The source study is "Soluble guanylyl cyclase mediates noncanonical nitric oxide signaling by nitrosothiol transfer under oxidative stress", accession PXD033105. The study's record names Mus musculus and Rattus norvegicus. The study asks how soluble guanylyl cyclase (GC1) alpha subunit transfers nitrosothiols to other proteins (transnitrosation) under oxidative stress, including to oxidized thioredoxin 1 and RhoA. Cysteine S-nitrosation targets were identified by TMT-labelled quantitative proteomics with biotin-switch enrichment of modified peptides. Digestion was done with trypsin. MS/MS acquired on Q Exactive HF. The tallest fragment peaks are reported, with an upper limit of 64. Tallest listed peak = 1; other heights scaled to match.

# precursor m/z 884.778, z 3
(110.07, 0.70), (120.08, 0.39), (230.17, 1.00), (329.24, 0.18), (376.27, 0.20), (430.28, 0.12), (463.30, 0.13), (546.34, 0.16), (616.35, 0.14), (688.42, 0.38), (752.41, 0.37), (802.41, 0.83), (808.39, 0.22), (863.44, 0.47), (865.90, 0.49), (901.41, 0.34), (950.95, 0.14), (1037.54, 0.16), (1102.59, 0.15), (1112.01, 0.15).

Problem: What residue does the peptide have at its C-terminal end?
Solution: Lysine, written K.

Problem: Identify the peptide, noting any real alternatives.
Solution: [TMT6plex]-VTGEADVEFATHEDAVAAM[Oxidation]SK[TMT6plex]
Conf.: 0.99

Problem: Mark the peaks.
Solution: {"tag ion": 230.17, "b_6": 802.41, "imm H": 110.07, "b_14++": 865.90, "precursor-CH4SO+++": 863.44, "imm F": 120.08, "y_5-CH4SO": 688.42, "y_5": 752.41, "b_15++": 901.41, "b_13++": 808.39, "y_1": 376.27, "b_1": 329.24, "y_3-CH4SO": 546.34, "y_8": 1037.54, "y_9-CH4SO": 1102.59, "y_19++": 1112.01, "b_4": 616.35, "b_16++": 950.95, "y_2": 463.30, "b_2": 430.28}

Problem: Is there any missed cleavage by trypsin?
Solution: No missed sites.

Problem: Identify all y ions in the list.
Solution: y1, y2, y5, y8 and y19.